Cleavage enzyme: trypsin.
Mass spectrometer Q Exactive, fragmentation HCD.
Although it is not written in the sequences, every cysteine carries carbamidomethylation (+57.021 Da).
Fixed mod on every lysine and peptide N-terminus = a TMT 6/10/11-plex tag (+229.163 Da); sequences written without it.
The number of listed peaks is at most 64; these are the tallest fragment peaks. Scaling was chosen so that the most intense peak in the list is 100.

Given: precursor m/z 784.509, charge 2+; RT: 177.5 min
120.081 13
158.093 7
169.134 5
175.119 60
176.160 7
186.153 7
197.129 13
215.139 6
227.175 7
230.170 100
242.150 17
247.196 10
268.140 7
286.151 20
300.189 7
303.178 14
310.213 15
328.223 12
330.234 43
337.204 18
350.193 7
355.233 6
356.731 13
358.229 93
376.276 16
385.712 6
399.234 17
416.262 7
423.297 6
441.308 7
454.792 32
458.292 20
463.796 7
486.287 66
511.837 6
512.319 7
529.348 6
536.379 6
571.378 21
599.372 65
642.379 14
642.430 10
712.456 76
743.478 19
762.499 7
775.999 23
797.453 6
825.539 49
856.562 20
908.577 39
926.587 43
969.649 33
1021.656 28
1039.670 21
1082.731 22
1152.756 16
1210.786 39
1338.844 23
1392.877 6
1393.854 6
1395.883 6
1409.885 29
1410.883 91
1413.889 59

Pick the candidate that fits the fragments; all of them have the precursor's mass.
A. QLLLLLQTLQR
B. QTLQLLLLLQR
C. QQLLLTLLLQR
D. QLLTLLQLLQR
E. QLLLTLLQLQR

C - QQLLLTLLLQR. How many b and y ions does each candidate match? 6 for A, 10 for B, 18 for C, 8 for D and 6 for E.

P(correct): 99%
Ions assigned:
| m/z | ion |
|---|---|
| 230.170 | intact tag |
| 358.229 | b1+ |
| 712.456 | b4+ |
| 486.287 | b2+ |
| 599.372 | b3+ |
| 175.119 | y1+ |
| 825.539 | b5+ |
| 926.587 | b6+ |
| 330.234 | a1+ |
| 908.577 | b6-H2O+ |
| 1210.786 | y10+ |
| 969.649 | y8+ |
| 1021.656 | b7-H2O+ |
| 775.999 | precursor-NH3++ |
| 1082.731 | y9+ |
| 571.378 | a3+ |
| 1039.670 | b7+ |
| 856.562 | y7+ |
| 458.292 | a2+ |
| 286.151 | y2-NH3+ |
| 743.478 | y6+ |
| 399.234 | y3-NH3+ |
| 242.150 | QL internal |
| 1152.756 | b8+ |
| 310.213 | LLT-H2O internal |
| 303.178 | y2+ |
| 197.129 | LT-H2O internal |
| 328.223 | LLT internal |
| 642.430 | y5+ |
| 227.175 | LL internal |
| 441.308 | LLLT internal |
| 416.262 | y3+ |
| 158.093 | y1-NH3+ |
| 512.319 | y4-NH3+ |
| 529.348 | y4+ |
| 215.139 | LT internal |
| 355.233 | QLL internal |